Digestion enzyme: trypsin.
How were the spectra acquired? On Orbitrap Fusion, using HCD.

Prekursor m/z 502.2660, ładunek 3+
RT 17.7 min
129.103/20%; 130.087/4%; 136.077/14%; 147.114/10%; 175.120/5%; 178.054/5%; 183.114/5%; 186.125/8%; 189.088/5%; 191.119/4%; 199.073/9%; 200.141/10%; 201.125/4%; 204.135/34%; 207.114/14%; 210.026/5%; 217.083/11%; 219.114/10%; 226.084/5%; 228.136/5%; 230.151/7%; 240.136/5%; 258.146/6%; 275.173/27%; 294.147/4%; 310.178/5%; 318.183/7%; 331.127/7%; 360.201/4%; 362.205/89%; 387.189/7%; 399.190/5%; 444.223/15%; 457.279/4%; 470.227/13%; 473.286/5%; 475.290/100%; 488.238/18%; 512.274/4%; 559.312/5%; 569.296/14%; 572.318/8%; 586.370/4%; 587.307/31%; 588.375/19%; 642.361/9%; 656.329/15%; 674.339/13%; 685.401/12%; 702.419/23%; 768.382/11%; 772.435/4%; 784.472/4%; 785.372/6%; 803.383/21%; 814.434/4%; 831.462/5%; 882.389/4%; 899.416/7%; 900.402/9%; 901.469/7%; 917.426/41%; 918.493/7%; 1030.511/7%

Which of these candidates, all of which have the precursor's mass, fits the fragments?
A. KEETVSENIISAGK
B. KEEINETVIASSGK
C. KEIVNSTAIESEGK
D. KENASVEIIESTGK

A = KEETVSENIISAGK. A count of matched b and y ions gives 17 for A, 4 for B, 4 for C and 3 for D.

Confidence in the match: confident
Ion assignments:
m/z 475.29: y5
m/z 362.21: y4
m/z 917.43: b8
m/z 204.14: y2
m/z 587.31: b5
m/z 275.17: y3
m/z 702.42: y7
m/z 803.38: b7
m/z 129.10: y1-H2O
m/z 588.38: y6
m/z 488.24: b4
m/z 656.33: b6-H2O
m/z 569.30: b5-H2O
m/z 470.23: b4-H2O
m/z 674.34: b6
m/z 217.08: internal SE
m/z 147.11: y1
m/z 200.14: internal NI-CO
m/z 900.40: b8-NH3
m/z 199.07: internal SE-H2O
m/z 186.13: y2-H2O
m/z 901.47: y9-NH3
m/z 331.13: internal SEN
m/z 1030.51: b9
m/z 387.19: b3
m/z 230.15: a2
m/z 899.42: b8-H2O
m/z 918.49: y9
m/z 258.15: b2
m/z 785.37: b7-H2O
m/z 228.14: internal NI
m/z 559.31: a5
m/z 183.11: internal TV-H2O
m/z 189.09: internal SE-CO
m/z 240.14: b2-H2O
m/z 831.46: y8
m/z 457.28: y5-H2O
m/z 201.13: internal TV
m/z 814.43: y8-NH3
m/z 130.09: y1-NH3